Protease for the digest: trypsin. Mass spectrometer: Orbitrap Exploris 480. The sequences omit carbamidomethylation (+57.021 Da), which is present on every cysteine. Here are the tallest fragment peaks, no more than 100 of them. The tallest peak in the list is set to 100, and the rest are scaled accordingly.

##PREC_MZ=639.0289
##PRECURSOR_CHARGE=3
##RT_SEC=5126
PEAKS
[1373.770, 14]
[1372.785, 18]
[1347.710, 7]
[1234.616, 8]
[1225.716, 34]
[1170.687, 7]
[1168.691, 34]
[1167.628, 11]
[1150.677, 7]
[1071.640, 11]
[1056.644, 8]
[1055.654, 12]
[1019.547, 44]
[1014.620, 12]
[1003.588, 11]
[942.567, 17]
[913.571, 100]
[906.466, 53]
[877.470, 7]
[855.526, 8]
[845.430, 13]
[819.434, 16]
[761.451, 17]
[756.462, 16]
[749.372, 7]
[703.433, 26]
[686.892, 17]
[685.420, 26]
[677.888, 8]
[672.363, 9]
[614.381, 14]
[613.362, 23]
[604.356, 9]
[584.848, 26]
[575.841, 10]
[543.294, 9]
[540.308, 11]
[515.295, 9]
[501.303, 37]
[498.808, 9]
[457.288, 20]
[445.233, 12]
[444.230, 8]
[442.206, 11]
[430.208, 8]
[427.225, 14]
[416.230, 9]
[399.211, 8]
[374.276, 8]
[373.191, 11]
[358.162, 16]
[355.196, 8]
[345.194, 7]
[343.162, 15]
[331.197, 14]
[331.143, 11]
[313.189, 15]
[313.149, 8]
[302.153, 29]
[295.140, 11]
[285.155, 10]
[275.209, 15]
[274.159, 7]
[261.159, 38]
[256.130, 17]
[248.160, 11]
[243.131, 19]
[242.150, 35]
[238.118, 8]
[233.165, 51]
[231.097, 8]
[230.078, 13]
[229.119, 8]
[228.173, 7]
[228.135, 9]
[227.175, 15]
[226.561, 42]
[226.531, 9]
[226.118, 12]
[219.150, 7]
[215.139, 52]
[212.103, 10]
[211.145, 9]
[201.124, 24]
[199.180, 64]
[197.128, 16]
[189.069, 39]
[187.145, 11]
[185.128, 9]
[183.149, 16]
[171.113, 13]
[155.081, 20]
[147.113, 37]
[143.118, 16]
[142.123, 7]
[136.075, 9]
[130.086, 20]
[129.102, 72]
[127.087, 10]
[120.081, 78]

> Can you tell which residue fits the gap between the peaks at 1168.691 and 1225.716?
The residue matching the gap of 57.025 is glycine (G), residue mass 57.021.

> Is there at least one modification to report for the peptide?
No modifications to list.

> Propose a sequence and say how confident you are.
MGIAAVFGPGTPISEIVKK
Assignment confidence: confident, 99%

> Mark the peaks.
y(8) 913.571
F immonium 120.081
y(1)-H2O 129.102
b(2) 189.069
y(1) 147.113
internal GIA 242.150
y(11) 1168.691
y(12) 1225.716
b(3) 302.153
y(11)(2+) 584.848
y(6) 703.433
y(6)-H2O 685.420
y(12)(2+) 613.362
y(8)(2+) 457.288
y(1)-NH3 130.086
y(13) 1372.785
internal PGT 256.130
y(13)(2+) 686.892
internal GIAA 313.189
y(2) 275.209
y(9) 1014.620
y(10) 1071.640
b(4) 373.191
internal GPG 212.103
y(11)-H2O(2+) 575.841
a(5) 416.230
b(6) 543.294
y(12)-H2O(2+) 604.356
y(9)-H2O(2+) 498.808
b(5) 444.230
y(13)-H2O(2+) 677.888
internal PGT-H2O 238.118
y(3) 374.276
internal GPGT 313.149
a(3) 274.159
y(11)-H2O 1150.677
a(4) 345.194

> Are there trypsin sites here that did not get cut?
Cleavage did not occur after K18; the total is 1.